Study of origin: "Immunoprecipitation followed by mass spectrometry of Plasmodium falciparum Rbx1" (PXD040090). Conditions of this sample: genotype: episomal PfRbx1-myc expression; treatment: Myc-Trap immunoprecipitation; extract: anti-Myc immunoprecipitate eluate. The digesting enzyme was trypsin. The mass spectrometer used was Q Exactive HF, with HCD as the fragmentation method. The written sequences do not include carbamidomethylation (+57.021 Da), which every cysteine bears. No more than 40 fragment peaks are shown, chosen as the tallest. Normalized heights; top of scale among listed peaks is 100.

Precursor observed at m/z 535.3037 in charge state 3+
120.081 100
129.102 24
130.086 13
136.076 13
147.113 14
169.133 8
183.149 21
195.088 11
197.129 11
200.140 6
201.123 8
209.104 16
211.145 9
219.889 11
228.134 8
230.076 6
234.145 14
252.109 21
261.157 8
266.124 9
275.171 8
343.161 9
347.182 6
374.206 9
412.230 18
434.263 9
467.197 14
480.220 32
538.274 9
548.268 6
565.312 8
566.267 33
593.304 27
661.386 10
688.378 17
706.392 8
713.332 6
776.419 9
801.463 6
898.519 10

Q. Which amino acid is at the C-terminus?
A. It is lysine (K).

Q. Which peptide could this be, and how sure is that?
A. HNIDLLPIYIHGAK
Assignment confidence: 99%

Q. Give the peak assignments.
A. 129.10 [y1-H2O] | 130.09 [y1-NH3] | 136.08 [imm Y] | 147.11 [y1] | 200.14 [y2-H2O] | 201.12 [y2-NH3] | 252.11 [b2] | 266.12 [internal HGA] | 275.17 [y3] | 343.16 [internal NID] | 347.18 [b3-H2O] | 374.21 [internal PIY] | 412.23 [y4] | 480.22 [b4] | 565.31 [a5] | 593.30 [b5] | 688.38 [y6] | 706.39 [b6] | 801.46 [y7] | 898.52 [y8]